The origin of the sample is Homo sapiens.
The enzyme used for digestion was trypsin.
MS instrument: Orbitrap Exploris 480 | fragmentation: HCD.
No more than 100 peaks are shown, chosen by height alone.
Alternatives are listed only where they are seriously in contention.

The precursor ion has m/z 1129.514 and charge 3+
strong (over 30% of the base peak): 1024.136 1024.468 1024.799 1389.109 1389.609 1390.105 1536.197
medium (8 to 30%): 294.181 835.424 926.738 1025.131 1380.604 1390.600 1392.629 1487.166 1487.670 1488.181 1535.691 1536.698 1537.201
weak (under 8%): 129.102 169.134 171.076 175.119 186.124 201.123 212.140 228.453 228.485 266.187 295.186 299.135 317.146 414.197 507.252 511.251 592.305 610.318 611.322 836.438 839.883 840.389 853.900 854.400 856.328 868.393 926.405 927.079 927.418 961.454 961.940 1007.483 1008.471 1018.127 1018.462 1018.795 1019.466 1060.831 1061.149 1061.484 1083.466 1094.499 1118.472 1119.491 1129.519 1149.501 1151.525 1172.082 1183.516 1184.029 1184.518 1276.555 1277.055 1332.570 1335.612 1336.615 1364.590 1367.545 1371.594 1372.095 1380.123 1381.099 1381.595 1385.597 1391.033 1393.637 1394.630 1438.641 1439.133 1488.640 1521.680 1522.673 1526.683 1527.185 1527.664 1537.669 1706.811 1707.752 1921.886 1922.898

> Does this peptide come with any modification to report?
No, none to report.

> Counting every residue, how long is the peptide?
34 amino acid residues.

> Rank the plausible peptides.
TSQPPVPQGEAEEDSQGKEGPSGSGDSQLSASSR
Probability: 99%

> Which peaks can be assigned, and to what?
b(2)-H2O at 171.076; y(1) at 175.119; internal-GK at 186.124; internal-LS at 201.123; internal-PPV at 294.181; internal-PPV isotope at 295.186; b(3)-H2O at 299.135; b(3) at 317.146; b(4) at 414.197; y(5) at 507.252; b(5) at 511.251; b(6)-H2O at 592.305; b(6) at 610.318; b(6) isotope at 611.322; b(8) at 835.424; y(18)(2+) at 853.900; y(18)(2+) isotope at 854.400; y(20)(2+) at 961.454; y(10) at 1007.483; y(31)(3+) at 1024.136; y(31)(3+) isotope at 1024.468; y(31)(3+) 2nd isotope at 1024.799; y(31)(3+) 3rd isotope at 1025.131; y(11) at 1094.499; y(12) at 1151.525; y(24)(2+) at 1183.516; b(26)(2+) at 1276.555; b(26)(2+) isotope at 1277.055; y(14) at 1335.612; y(14) isotope at 1336.615; y(28)-NH3(2+) at 1380.604; y(28)-NH3(2+) isotope at 1381.099; y(28)-NH3(2+) 2nd isotope at 1381.595; y(28)(2+) at 1389.109; y(28)(2+) isotope at 1389.609; y(28)(2+) 2nd isotope at 1390.105; y(28)(2+) 3rd isotope at 1390.600; y(15) at 1392.629; y(15) isotope at 1393.637; y(15) 2nd isotope at 1394.630; y(29)(2+) at 1438.641; y(29)(2+) isotope at 1439.133; y(30)(2+) at 1487.166; y(30)(2+) isotope at 1487.670; y(30)(2+) 2nd isotope at 1488.181; y(16) at 1521.680; y(16) isotope at 1522.673; y(31)-H2O(2+) at 1526.683; y(31)-H2O(2+) isotope at 1527.185; y(31)(2+) at 1535.691; y(31)(2+) isotope at 1536.197; y(31)(2+) 2nd isotope at 1536.698; y(31)(2+) 3rd isotope at 1537.201; y(18) at 1706.811; y(20) at 1921.886; y(20) isotope at 1922.898